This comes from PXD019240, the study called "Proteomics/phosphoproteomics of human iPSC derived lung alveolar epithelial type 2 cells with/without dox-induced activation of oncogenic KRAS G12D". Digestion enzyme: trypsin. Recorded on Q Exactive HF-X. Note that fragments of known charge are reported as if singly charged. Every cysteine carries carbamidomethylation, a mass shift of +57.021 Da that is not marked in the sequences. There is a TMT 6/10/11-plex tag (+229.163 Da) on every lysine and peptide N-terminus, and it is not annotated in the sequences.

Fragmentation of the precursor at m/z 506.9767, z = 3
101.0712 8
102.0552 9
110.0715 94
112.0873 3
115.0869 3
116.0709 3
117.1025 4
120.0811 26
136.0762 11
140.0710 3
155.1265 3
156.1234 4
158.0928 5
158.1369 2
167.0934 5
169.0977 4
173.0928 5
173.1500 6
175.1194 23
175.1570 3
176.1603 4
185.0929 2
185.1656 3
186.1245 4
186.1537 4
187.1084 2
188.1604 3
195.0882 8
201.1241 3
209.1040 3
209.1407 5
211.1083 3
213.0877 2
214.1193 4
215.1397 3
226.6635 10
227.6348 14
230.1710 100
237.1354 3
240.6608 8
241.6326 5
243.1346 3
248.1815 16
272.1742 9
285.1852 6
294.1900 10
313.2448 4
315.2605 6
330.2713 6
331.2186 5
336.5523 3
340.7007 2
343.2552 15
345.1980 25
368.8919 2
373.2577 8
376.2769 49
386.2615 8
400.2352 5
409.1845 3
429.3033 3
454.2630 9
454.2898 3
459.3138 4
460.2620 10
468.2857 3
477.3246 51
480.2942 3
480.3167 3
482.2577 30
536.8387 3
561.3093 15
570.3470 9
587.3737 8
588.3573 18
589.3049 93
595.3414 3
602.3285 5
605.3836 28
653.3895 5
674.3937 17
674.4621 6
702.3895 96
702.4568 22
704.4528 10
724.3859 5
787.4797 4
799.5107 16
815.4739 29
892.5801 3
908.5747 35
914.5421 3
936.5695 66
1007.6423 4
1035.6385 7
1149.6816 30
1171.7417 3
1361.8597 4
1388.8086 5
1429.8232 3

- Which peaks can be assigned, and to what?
  376.28: y1 +K, 477.32: y2 +T, 605.38: y3 +Q, 704.45: y4 +V, 331.22: b1 +T, 460.26: b2 +E, 589.30: b3 +E, 702.39: b4 +L, 815.47: b5 +I, 914.54: b6 +V, 459.31: y2-H2O, 587.37: y3-H2O, 588.36: y3-NH3, 294.19: y3-H2O(2+), 561.31: a3, 674.39: a4, 787.48: a5, 101.07: Imm-Q, 102.06: Imm-E, 230.17: tag ion

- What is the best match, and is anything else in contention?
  {"TEELIVQTK": "firm, 99%"}

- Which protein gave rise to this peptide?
  Neurolysin, mitochondrial (NLN, Q9BYT8), residues 61 to 69.

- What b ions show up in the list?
  b1, b2, b3, b4, b5 and b6.